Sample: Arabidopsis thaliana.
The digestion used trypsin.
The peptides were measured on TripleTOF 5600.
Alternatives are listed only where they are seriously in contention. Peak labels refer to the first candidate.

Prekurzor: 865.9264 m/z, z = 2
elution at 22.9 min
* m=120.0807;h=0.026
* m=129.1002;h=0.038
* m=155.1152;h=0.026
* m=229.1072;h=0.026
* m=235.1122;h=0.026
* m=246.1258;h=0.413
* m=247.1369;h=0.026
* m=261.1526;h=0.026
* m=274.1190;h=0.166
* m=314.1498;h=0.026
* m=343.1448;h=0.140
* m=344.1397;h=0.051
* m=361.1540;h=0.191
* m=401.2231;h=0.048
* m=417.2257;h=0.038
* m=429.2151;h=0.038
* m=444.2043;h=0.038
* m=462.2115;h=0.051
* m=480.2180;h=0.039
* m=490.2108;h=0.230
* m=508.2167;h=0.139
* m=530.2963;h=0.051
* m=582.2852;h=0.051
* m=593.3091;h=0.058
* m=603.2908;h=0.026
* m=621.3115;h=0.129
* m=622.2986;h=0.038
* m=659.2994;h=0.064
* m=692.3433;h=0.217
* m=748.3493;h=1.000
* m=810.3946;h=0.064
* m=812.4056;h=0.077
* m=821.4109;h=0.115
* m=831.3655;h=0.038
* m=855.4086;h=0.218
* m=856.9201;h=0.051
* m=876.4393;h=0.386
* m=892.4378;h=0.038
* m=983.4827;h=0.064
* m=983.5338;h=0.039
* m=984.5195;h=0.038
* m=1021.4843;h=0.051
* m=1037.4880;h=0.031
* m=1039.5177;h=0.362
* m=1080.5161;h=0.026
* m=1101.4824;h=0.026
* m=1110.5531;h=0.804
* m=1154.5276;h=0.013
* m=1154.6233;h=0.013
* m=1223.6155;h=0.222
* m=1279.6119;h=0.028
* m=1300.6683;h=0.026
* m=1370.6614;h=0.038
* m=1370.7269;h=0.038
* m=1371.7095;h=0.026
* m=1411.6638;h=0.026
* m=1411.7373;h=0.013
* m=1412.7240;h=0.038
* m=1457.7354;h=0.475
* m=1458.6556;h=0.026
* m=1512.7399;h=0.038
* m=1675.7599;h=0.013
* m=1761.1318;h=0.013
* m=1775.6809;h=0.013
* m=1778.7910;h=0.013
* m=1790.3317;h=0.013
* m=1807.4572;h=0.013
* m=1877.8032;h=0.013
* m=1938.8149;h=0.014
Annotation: 120.0807 F immonium, 246.1258 a2, 274.1190 b2, 343.1448 b3-H2O, 361.1540 b3, 429.2151 internal-PPSF, 490.2108 b4-H2O, 508.2167 b4, 593.3091 a5, 603.2908 b5-H2O, 621.3115 b5, 659.2994 internal-PPSFTE, 692.3433 b6, 748.3493 y7, 812.4056 b14-H2O^2, 821.4109 b14^2, 855.4086 b7, 856.9201 prec-H2O^2, 876.4393 y8, 983.4827 b8, 1021.4843 y9-H2O, 1039.5177 y9, 1110.5531 y10, 1223.6155 y11, 1457.7354 y13, 1512.7399 b13
Peptide: C(cam)ISFIAYKPPSFTEA
Chance of being right: 0.99
Modified residues: carbamidomethylation on C1
Formula: C81H119N17O23S
Theoretical neutral mass: 1729.8385 Da
Neutral mass: 1729.838 Da
Peptide ends: one end was not made by the enzyme